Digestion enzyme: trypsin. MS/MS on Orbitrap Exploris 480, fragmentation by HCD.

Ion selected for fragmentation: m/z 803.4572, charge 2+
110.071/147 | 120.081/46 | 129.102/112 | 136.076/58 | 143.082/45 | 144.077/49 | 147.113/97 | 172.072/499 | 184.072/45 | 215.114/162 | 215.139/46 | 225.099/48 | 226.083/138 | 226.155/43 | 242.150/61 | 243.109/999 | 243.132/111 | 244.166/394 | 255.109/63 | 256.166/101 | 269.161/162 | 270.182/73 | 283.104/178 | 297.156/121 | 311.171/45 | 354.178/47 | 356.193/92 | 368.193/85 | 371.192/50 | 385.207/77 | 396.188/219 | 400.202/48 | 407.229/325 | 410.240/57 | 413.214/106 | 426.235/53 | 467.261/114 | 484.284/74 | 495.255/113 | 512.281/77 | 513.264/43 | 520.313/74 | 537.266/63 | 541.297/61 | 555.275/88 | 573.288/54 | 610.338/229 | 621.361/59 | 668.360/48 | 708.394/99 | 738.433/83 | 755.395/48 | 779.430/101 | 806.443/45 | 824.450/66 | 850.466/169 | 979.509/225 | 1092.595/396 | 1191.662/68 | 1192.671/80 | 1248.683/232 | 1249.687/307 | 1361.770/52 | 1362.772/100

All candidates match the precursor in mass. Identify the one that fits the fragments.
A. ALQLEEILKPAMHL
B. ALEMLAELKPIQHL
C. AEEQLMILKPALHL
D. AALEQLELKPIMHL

D, namely AALEQLELKPIMHL. Matches (b and y ions) = 2 for A, 1 for B, 1 for C and 9 for D.

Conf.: very high
Annotated peaks:
imm. H	110.071
b2	143.082
b3	256.166
y2	269.161
b4	385.207
y3	400.202
b5-H2O	495.255
b5	513.264
y5	610.338
y6	738.433
b7	755.395
b8-H2O	850.466